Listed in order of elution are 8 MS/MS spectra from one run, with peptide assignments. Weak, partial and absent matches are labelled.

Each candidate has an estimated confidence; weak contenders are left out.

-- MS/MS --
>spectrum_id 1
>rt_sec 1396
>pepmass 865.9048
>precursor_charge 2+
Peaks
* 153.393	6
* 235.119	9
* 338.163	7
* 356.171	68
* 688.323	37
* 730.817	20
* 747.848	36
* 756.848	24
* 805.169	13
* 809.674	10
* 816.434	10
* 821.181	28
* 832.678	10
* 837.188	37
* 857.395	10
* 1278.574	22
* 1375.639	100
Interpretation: FAHPSK(gg)SC(cam)QVENGR (60%)
Peak assignments: 235.119: internal HP, 338.163: b_3-H2O, 356.171: b_3, 688.323: y_11²⁺, 747.848: y_12-H2O²⁺, 756.848: y_12²⁺, 857.395: precursor-NH3²⁺, 1278.574: y_10, 1375.639: y_11

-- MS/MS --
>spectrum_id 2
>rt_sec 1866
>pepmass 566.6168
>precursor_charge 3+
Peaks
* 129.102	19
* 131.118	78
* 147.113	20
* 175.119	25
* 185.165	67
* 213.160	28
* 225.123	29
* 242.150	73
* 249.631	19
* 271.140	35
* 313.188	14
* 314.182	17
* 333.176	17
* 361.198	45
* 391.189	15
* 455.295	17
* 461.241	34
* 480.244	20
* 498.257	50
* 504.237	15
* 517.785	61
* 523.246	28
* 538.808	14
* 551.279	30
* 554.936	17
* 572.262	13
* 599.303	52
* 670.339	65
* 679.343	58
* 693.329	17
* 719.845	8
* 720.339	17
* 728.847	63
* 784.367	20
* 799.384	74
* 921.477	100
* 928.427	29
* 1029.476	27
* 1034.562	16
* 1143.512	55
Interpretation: LQAK(gg)NTEEATHWR (99%)
Molecular formula: C72H112N24O24; Matched intensity: 53%; Taxon: Mus musculus
Peak assignments: 175.119: y_1, 225.123: b_2-NH3, 242.150: b_2, 249.631: y_3²⁺, 313.188: b_3, 314.182: internal AK(gg), 361.198: y_2, 391.189: y_6-H2O²⁺, 480.244: y_3-H2O, 498.257: y_3, 572.262: y_9²⁺, 599.303: y_4, 670.339: y_5, 693.329: y_10²⁺, 719.845: y_11-H2O²⁺, 720.339: y_11-NH3²⁺, 728.847: y_11²⁺, 784.367: y_12-NH3²⁺, 799.384: y_6, 928.427: y_7, 1029.476: y_8, 1143.512: y_9

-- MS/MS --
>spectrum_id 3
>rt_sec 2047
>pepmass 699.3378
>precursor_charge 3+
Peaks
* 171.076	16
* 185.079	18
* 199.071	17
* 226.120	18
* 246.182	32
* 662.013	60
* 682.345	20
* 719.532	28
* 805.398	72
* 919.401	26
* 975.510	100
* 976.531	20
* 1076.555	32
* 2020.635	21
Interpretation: TGSEEVTSQTTGIDSK(gg)DVK (90%)
Molecular formula: C84H142N24O38; Matched intensity: 55%; Taxon: Mus musculus
Peak assignments: 246.182: y_2, 805.398: y_6, 919.401: b_9, 975.510: y_8, 1076.555: y_9

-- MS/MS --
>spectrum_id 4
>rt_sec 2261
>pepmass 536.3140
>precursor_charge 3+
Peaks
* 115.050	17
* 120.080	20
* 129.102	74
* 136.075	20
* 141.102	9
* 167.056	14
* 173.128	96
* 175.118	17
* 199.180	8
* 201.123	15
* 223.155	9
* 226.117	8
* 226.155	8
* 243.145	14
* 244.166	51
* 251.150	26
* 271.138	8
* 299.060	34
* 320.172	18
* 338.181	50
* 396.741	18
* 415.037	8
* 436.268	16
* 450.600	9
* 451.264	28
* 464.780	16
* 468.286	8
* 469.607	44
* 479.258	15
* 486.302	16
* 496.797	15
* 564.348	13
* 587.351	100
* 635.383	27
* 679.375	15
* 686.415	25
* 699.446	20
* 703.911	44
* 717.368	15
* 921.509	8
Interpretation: SLHLIDK(gg)VTNKPK (99%)
Molecular formula: C71H123N21O21; Matched intensity: 73%; Taxon: Mus musculus
Peak assignments: 129.102: y_1-H2O, 173.128: a_2, 201.123: b_2, 223.155: internal LH-CO, 226.155: y_2-H2O, 243.145: internal NK, 244.166: y_2, 251.150: internal LH, 320.172: b_3-H2O, 338.181: b_3, 451.264: b_4, 464.780: y_7²⁺, 469.607: y_11³⁺, 479.258: internal HLID, 486.302: y_4, 564.348: b_5, 587.351: y_5, 635.383: y_10²⁺, 679.375: b_6, 686.415: y_6, 703.911: y_11²⁺, 921.509: b_7

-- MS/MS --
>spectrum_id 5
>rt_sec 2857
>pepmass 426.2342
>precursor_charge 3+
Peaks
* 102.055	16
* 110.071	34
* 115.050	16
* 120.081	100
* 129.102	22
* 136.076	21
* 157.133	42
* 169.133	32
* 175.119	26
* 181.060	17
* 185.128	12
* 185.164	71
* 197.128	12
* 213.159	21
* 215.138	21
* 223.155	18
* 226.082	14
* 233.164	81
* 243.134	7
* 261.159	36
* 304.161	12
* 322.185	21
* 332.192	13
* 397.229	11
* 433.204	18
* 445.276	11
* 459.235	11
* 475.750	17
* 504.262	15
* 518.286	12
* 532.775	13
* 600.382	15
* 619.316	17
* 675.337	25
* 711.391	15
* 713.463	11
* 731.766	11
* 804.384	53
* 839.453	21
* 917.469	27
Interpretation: VLFLEK(gg)EER (99%)
Molecular formula: C57H93N15O18; Matched intensity: 40%; Taxon: Mus musculus
Peak assignments: 102.055: E immonium, 120.081: F immonium, 175.119: y_1, 185.164: a_2, 213.159: b_2, 304.161: y_2, 433.204: y_3, 459.235: y_6²⁺, 532.775: y_7²⁺, 675.337: y_4, 804.384: y_5, 917.469: y_6

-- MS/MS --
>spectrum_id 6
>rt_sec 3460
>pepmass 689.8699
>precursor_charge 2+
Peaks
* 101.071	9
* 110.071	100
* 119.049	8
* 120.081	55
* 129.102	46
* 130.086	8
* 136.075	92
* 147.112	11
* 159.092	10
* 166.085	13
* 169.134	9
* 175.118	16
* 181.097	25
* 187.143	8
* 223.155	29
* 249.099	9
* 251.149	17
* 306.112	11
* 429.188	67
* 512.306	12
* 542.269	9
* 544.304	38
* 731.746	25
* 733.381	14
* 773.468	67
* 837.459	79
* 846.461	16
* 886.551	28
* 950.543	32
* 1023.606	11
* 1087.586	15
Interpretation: YQHIGLVVM(ox)FR (90%)
Molecular formula: C64H99N17O15S; Matched intensity: 74%
Peak assignments: 101.071: Q immonium, 110.071: H immonium, 120.081: F immonium, 136.075: Y immonium, 175.118: y_1, 223.155: internal HI-CO, 251.149: internal HI, 429.188: b_3, 512.306: y_9-CH4SO²⁺, 542.269: b_4, 544.304: y_9²⁺, 773.468: y_7-CH4SO, 837.459: y_7, 886.551: y_8-CH4SO, 950.543: y_8, 1023.606: y_9-CH4SO

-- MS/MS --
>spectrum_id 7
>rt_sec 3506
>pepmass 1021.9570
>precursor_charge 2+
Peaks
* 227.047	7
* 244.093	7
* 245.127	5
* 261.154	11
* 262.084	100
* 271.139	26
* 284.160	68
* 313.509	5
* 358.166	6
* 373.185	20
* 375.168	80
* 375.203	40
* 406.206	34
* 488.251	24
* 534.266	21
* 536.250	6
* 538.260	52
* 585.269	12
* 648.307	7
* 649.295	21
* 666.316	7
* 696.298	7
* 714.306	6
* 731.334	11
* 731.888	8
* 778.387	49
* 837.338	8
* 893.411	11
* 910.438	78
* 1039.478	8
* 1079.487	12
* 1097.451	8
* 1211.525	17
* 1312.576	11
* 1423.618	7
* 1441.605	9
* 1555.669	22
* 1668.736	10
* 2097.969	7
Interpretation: TC(cam)LLNETGDEPFQYK(gg)N (99%)
Molecular formula: C87H131N23O32S; Matched intensity: 74%
Peak assignments: 244.093: internal NE, 245.127: internal PF, 262.084: b_2, 358.166: y_2-NH3, 373.185: internal PFQ, 375.168: b_3, 406.206: internal YK(gg), 488.251: b_4, 534.266: internal QYK(gg), 536.250: internal PFQY, 538.260: y_3, 585.269: b_5-NH3, 648.307: y_4-H2O, 649.295: y_4-NH3, 666.316: y_4, 714.306: b_6-NH3, 731.334: b_6, 778.387: internal PFQYK(gg), 893.411: y_6-NH3, 910.438: y_6, 1039.478: y_7, 1211.525: y_9, 1312.576: y_10, 1423.618: y_11-H2O, 1441.605: y_11, 1555.669: y_12

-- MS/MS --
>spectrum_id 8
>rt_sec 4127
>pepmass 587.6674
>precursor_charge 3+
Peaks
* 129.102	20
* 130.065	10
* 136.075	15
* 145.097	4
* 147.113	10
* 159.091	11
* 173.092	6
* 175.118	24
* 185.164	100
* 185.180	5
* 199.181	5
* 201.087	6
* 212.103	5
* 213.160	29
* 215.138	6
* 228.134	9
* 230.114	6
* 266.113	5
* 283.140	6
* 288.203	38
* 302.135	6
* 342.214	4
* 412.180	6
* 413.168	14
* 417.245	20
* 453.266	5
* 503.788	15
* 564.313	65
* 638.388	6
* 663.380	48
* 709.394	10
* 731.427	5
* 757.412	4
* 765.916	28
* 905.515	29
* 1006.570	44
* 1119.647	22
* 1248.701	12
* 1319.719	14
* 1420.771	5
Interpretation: LVQTAELTK(gg)VFEIR (99%)
Molecular formula: C79H133N21O24; Matched intensity: 81%
Peak assignments: 145.097: internal TA-CO, 173.092: internal TA, 175.118: y_1, 185.164: a_2, 201.087: internal AE, 212.103: internal QT-H2O, 213.160: b_2, 215.138: internal LT, 228.134: internal VQ, 230.114: internal QT, 288.203: y_2, 302.135: internal TAE, 342.214: internal K(gg)V, 417.245: y_3, 453.266: y_6²⁺, 503.788: y_7²⁺, 564.313: y_4, 663.380: y_5, 765.916: y_12-H2O²⁺, 905.515: y_6, 1006.570: y_7, 1119.647: y_8, 1248.701: y_9, 1319.719: y_10, 1420.771: y_11

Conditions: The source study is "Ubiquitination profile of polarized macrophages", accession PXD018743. Source organism: Mus musculus. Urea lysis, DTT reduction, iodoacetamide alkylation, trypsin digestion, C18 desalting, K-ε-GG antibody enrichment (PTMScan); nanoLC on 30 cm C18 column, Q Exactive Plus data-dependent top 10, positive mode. Experimental condition: material: macrophages; treatment: interleukin-4; extract: K-ε-GG ubiquitin remnant peptide enrichment. The protease here was trypsin. Fragmentation: HCD.